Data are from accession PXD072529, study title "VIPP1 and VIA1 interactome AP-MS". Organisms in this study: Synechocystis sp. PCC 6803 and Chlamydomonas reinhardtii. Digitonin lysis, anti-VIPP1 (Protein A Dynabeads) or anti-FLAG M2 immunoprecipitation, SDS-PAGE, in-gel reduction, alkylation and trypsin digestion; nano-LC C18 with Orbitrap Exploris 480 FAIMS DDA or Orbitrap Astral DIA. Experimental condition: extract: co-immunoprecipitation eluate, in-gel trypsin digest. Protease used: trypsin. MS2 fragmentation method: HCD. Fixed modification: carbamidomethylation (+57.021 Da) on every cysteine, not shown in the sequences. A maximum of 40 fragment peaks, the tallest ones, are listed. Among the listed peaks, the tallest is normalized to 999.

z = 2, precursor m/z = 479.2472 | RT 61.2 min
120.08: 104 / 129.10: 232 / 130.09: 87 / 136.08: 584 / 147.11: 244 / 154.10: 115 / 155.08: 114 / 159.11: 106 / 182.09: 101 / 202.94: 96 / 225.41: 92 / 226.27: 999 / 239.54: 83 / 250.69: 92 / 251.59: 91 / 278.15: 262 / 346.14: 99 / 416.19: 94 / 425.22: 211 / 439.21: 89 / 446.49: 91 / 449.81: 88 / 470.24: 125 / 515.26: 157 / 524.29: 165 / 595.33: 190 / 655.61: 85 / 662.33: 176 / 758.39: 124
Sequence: QAYAVFMK
Certainty: near certain
PTMs: none; Theoretical neutral mass: 956.4790 Da; Error: +0.9 ppm; Bonds covered: 6 of 7; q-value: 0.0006; Protein: Large ribosomal subunit protein uL4 C-terminal domain-containing protein (CHLRE_09g397697v5, A8J0I0); Residues: 50-57; Neutral mass: 956.480 Da; Residues whose order the peaks leave open: Q1-A2
Peak identities: y1 = 147.11 | y2 = 278.15 | y3 = 425.22 | y4 = 524.29 | y5 = 595.33 | y6 = 758.39 | y1-H2O = 129.10 | y1-NH3 = 130.09 | b2-H2O = 182.09 | b3-NH3 = 346.14 | b4-H2O = 416.19 | b5-H2O = 515.26 | b6-H2O = 662.33 | parent-H2O^2 = 470.24 | F immonium = 120.08 | Y immonium = 136.08